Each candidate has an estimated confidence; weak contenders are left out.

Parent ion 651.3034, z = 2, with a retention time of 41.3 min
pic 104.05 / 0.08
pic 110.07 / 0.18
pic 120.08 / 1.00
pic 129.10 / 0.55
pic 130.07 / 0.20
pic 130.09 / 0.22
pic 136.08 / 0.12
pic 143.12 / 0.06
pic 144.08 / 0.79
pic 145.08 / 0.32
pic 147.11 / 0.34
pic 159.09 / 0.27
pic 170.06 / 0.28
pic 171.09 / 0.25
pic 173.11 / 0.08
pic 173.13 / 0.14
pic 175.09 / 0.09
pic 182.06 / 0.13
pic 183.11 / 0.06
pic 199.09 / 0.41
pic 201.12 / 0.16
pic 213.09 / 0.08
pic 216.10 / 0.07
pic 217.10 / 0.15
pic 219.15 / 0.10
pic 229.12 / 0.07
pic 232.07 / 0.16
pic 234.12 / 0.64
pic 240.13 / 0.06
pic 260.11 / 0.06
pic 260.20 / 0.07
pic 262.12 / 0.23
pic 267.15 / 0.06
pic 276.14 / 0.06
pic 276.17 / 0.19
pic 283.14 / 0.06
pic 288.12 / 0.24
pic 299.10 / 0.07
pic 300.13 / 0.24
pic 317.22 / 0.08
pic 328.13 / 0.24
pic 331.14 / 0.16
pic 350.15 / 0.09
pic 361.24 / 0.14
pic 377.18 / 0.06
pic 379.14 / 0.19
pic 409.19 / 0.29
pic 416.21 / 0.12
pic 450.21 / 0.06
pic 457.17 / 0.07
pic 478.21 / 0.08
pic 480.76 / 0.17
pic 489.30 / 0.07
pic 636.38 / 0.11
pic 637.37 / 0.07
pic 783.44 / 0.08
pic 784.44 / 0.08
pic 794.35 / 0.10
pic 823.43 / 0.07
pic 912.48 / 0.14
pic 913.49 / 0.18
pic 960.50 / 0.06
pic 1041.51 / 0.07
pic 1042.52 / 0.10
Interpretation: NFFVC(cam)AFKPDG (0.65) or anything else (0.35)
Precursor neutral mass: 1300.592 Da
Ion assignments:
288.12,y3
416.21,y4
794.35,y7
262.12,b2
409.19,b3
234.12,a2
331.14,int VC(cam)A
379.14,int C(cam)AF
478.21,int FVC(cam)A
120.08,Imm-F

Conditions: The sample was prepared from Salmo salar. Sample conditions: material: blood serum. Enzyme used for proteolysis: trypsin. Spectra from Q Exactive, fragmentation method HCD.